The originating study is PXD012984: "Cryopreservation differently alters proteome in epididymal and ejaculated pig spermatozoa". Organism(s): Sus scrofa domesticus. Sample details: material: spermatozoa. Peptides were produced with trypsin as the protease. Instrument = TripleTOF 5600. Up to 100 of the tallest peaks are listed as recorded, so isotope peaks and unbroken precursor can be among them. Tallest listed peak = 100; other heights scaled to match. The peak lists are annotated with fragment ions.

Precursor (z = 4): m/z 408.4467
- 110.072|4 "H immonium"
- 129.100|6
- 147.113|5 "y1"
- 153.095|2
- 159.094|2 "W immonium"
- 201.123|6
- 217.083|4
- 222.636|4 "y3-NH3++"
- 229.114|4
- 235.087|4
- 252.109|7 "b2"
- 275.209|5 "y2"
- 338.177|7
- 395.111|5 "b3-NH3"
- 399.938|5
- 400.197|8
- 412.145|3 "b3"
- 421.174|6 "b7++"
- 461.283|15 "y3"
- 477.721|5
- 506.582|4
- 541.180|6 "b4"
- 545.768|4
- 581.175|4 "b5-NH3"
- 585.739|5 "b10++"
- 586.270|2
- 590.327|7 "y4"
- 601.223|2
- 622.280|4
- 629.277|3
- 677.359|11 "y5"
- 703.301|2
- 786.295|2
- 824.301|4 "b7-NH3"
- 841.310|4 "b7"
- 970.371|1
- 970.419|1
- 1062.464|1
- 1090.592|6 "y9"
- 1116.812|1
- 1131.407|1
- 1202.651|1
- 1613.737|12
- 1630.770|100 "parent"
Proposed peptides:
#1 NHC(+57.02)EGKDLSEWKK - secure, 99%
Modified residues: carbamidomethylation on C3 | Elemental formula: C69H107N21O23S | Matched intensity: 68% | Cleavages seen: 9 of 12 | Precursor neutral mass: 1629.758 Da